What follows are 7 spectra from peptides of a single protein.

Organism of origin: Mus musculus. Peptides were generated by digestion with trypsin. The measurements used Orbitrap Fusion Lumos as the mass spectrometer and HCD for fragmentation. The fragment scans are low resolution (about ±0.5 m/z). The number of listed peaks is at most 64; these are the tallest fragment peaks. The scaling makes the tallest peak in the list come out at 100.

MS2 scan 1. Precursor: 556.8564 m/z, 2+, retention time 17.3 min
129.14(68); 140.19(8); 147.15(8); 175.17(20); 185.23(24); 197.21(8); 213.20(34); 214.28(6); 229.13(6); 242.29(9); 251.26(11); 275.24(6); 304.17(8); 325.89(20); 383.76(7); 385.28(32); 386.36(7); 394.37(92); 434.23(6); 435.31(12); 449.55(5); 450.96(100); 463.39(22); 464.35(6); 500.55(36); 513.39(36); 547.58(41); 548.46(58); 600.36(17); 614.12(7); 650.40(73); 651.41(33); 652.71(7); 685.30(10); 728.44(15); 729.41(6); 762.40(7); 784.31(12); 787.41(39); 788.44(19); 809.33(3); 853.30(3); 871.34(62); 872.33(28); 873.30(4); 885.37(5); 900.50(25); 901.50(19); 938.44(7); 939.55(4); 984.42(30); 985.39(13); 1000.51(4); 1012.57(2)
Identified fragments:
mz,ion
175.17,y1 +R
385.28,y3 +PL
513.39,y4 +K
650.40,y5 +H
325.89,y5(2+)
787.41,y6 +H
394.37,y6(2+)
900.50,y7 +I
450.96,y7(2+)
500.55,y8(2+) +V
213.20,b2 +IV
463.39,b4 +IH
600.36,b5 +H
728.44,b6 +K
938.44,b8 +PL
185.23,a2
435.31,a4
547.58,precursor-H2O(2+)
386.36,y3 M+1
464.35,b4 M+1
651.41,y5 M+1
729.41,b6 M+1
788.44,y6 M+1
939.55,b8 M+1
Candidates, best first:
1. IVIHHKPLR (confidence 99%)

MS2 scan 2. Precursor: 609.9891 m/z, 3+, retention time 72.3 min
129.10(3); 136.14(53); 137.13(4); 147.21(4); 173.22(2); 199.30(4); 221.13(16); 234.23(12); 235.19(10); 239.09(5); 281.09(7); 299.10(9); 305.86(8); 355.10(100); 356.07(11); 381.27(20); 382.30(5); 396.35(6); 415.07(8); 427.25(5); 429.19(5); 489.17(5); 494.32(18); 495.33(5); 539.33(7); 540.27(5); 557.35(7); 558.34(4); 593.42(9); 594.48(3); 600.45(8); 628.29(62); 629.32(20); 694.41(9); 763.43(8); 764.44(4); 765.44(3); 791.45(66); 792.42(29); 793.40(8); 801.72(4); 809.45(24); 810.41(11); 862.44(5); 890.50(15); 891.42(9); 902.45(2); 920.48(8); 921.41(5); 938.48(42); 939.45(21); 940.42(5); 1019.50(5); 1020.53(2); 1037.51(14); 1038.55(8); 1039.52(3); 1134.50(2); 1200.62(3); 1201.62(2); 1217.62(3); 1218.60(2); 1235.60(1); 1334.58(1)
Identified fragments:
mz,ion
147.21,y1 +K
234.23,y2 +S
381.27,y3 +F
494.32,y4 +L
593.42,y5 +V
694.41,y6 +T
809.45,y7 +D
938.48,y8 +E
1037.51,y9 +V
1200.62,y10 +Y
557.35,b5
628.29,b6 +A
791.45,b7 +Y
890.50,b8 +V
1019.50,b9 +E
1134.50,b10 +D
1235.60,b11 +T
1334.58,b12 +V
920.48,y8-H2O
539.33,b5-H2O
305.86,b6-H2O(2+)
1217.62,b11-H2O
763.43,a7
136.14,imm(Y)
382.30,y3 M+1
495.33,y4 M+1
594.48,y5 M+1
629.32,b6 M+1
810.41,y7 M+1
891.42,b8 M+1
921.41,y8-H2O M+1
939.45,y8 M+1
1038.55,y9 M+1
1201.62,y10 M+1
Candidates, best first:
1. RGELTAYVEDTVLFSK (confidence 99%)

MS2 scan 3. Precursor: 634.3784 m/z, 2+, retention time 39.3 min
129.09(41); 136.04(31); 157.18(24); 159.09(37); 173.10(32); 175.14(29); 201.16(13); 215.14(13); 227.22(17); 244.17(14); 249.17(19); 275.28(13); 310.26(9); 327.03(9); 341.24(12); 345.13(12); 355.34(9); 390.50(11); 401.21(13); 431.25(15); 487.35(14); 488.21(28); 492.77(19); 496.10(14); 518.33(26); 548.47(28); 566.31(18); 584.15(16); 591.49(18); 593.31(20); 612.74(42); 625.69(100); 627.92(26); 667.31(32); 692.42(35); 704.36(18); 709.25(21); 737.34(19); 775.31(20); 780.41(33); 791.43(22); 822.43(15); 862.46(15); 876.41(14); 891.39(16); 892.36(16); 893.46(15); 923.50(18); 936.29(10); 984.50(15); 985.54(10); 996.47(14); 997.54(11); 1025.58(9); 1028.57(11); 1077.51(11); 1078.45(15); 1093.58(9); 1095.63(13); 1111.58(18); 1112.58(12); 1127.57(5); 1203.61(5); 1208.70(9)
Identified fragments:
mz,ion
175.14,y1 +R
488.21,y4 +LLS
923.50,y8
1111.58,y10 +ST
244.17,b2 +RS
345.13,b3 +T
780.41,b7
1093.58,b10 +LLS
227.22,b2-NH3
876.41,b8-NH3
129.09,a1
625.69,precursor-H2O(2+)
1112.58,y10 M+1
Candidates, best first:
1. RSTPPLQLLSR (confidence 98%)

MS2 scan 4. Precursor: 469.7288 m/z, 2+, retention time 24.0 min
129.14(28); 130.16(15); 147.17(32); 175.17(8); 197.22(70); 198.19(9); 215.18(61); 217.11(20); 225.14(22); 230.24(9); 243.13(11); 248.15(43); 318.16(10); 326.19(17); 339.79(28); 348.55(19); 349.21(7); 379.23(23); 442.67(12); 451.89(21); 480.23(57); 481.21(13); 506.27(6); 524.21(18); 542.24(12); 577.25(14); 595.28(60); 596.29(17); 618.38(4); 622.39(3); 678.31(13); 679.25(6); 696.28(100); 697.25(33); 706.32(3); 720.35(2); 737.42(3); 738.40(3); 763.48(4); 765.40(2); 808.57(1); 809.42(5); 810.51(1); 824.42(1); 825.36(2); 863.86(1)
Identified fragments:
mz,ion
147.17,y1 +K
248.15,y2 +T
379.23,y3 +M
480.23,y4 +T
595.28,y5 +D
696.28,y6 +T
809.42,y7 +L
243.13,b2 +EL
129.14,y1-H2O
230.24,y2-H2O
577.25,y5-H2O
678.31,y6-H2O
339.79,y6-H2O(2+)
225.14,b2-H2O
326.19,b3-H2O
542.24,b5-H2O
215.18,a2
481.21,y4 M+1
596.29,y5 M+1
697.25,y6 M+1
810.51,y7 M+1
Candidates, best first:
1. ELTDTMTK (confidence 99%)

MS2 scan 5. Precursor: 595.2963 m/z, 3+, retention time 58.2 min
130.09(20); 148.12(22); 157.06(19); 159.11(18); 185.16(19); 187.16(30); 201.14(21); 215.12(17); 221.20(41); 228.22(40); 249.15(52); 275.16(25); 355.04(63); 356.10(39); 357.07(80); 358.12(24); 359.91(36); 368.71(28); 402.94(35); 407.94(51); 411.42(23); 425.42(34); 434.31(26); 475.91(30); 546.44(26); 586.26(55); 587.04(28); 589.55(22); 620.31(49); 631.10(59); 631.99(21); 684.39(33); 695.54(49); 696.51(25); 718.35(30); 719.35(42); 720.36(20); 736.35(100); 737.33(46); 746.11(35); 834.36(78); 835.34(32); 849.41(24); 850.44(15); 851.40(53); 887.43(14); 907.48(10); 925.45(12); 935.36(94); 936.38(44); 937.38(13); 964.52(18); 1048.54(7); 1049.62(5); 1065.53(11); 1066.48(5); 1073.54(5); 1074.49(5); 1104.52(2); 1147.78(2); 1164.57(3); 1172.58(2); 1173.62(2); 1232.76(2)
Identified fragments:
mz,ion
434.31,y4
620.31,y5 +W
719.35,y6 +V
834.36,y7 +D
935.36,y8 +T
1048.54,y9 +I
275.16,b2 +HH
736.35,b6
368.71,b6(2+)
849.41,b7 +I
425.42,b7(2+)
475.91,b8(2+) +T
1065.53,b9 +D
1164.57,b10 +V
130.09,y1-NH3
718.35,b6-H2O
589.55,precursor-H2O(3+)
159.11,imm(W)
720.36,y6 M+1
737.33,b6 M+1
835.34,y7 M+1
850.44,b7 M+1
936.38,y8 M+1
1049.62,y9 M+1
1066.48,b9 M+1
Candidates, best first:
1. HHLFSNITDVWEASK (confidence 99%)

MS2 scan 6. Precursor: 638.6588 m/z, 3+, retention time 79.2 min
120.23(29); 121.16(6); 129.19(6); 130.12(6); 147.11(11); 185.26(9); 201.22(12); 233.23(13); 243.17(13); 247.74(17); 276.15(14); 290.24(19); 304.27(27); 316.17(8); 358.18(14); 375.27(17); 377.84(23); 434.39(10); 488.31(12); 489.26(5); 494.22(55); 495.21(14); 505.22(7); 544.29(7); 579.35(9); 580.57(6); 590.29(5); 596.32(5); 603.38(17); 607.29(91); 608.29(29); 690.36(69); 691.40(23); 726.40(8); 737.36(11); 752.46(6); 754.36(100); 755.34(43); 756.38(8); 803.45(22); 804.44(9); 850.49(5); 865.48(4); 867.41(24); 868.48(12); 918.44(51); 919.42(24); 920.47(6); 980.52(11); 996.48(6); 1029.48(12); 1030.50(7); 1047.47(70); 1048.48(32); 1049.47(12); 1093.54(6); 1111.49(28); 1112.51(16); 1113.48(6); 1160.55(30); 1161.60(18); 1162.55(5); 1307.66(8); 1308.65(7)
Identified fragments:
mz,ion
147.11,y1 +K
276.15,y2 +E
375.27,y3 +V
488.31,y4 +I
603.38,y5 +D
690.36,y6 +S
803.45,y7 +I
918.44,y8 +D
1047.47,y9 +E
1160.55,y10 +I
1307.66,y11 +F
494.22,b4
247.74,b4(2+)
607.29,b5 +I
304.27,b5(2+)
754.36,b6 +F
377.84,b6(2+)
867.41,b7 +I
434.39,b7(2+)
996.48,b8 +E
1111.49,b9 +D
129.19,y1-H2O
358.18,y3-NH3
1029.48,y9-H2O
590.29,b5-NH3
737.36,b6-NH3
850.49,b7-NH3
1093.54,b9-H2O
726.40,a6
489.26,y4 M+1
495.21,b4 M+1
608.29,b5 M+1
691.40,y6 M+1
755.34,b6 M+1
804.44,y7 M+1
868.48,b7 M+1
919.42,y8 M+1
1048.48,y9 M+1
1112.51,b9 M+1
1161.60,y10 M+1
1308.65,y11 M+1
Candidates, best first:
1. HQNNIFIEDISDIVEK (confidence 99%)

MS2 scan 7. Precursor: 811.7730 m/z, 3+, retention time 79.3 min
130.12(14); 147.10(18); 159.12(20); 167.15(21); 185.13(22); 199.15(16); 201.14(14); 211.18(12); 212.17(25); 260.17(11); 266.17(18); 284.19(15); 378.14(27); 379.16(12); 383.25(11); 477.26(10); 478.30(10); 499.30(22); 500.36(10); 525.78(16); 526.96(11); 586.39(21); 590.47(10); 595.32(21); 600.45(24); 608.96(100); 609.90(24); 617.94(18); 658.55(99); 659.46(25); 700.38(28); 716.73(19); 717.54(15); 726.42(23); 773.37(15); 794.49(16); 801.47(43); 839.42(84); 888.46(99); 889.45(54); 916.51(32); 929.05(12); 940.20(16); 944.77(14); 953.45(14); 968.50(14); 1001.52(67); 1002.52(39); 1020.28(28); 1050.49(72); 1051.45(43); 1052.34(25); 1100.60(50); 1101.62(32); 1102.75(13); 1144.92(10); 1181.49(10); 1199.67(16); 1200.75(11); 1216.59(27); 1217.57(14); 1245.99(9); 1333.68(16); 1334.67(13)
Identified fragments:
mz,ion
147.10,y1 +K
260.17,y2 +L
499.30,y5 +PAA
586.39,y6 +S
700.38,y7 +N
801.47,y8 +T
888.46,y9 +S
1001.52,y10 +L
1100.60,y11 +V
1199.67,y12 +V
600.45,y12(2+)
211.18,b2 +LP
726.42,b7
839.42,b8 +L
1050.49,b10 +PN
617.94,b12(2+) +PS
1333.68,b13 +V
716.73,b14(2+) +V
773.37,b15(2+) +L
130.12,y1-NH3
1216.59,b12-H2O
608.96,b12-H2O(2+)
658.55,b13-H2O(2+)
889.45,y9 M+1
1002.52,y10 M+1
1051.45,b10 M+1
1101.62,y11 M+1
1200.75,y12 M+1
1217.57,b12-H2O M+1
1334.67,b13 M+1
Candidates, best first:
1. LPSQGNELPNPSVVLSTNSPAALK (confidence 99%)

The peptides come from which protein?
Rho guanine nucleotide exchange factor 26 (Arhgef26, D3YYY8).

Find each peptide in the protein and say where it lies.
RSTPPLQLLSR (21-31), LPSQGNELPNPSVVLSTNSPAALK (219-242), IVIHHKPLR (405-413), ELTDTMTK (468-475), HHLFSNITDVWEASK (479-493), HQNNIFIEDISDIVEK (503-518), RGELTAYVEDTVLFSK (657-672).

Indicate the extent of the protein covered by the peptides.
11% (99 of 869 residues).